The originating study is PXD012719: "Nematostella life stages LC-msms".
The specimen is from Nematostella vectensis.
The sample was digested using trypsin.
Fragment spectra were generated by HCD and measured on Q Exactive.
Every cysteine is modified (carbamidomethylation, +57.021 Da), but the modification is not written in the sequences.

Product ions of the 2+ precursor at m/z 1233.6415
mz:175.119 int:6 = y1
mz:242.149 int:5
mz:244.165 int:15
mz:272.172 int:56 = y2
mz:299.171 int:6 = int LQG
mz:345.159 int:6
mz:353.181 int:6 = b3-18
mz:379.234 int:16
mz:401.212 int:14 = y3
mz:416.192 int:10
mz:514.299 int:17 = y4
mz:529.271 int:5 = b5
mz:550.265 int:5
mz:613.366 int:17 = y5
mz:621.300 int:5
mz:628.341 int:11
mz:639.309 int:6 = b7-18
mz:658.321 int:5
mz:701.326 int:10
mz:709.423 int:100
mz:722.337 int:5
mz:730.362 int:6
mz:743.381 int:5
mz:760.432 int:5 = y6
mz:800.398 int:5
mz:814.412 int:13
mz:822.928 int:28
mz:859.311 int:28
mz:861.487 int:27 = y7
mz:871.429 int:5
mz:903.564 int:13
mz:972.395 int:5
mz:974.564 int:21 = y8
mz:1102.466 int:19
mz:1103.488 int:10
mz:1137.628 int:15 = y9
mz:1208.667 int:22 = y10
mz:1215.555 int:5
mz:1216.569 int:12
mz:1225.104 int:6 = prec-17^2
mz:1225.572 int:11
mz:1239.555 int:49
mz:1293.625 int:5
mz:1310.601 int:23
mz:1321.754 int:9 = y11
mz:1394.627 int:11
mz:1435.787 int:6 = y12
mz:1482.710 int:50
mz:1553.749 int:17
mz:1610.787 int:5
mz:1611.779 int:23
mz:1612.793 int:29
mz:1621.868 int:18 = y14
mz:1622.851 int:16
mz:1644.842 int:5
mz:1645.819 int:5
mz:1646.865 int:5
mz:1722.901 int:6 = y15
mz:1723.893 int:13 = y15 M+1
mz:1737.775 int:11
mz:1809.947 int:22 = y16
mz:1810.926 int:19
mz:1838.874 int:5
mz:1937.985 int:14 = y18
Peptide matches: {"ELQGTGASTGENIAYITFVLEPR": 0.90}
PTMs: none; Intensity explained: 33%; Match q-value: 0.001; Protein match: Arp2/3 complex 34 kDa subunit (NEMVEDRAFT_v1g241492, A7RY65); Residues: 206-228; Precursor neutral mass: 2465.268 Da; Order not fixed by the main ion series: E1-T5, G6-A7, G10-E11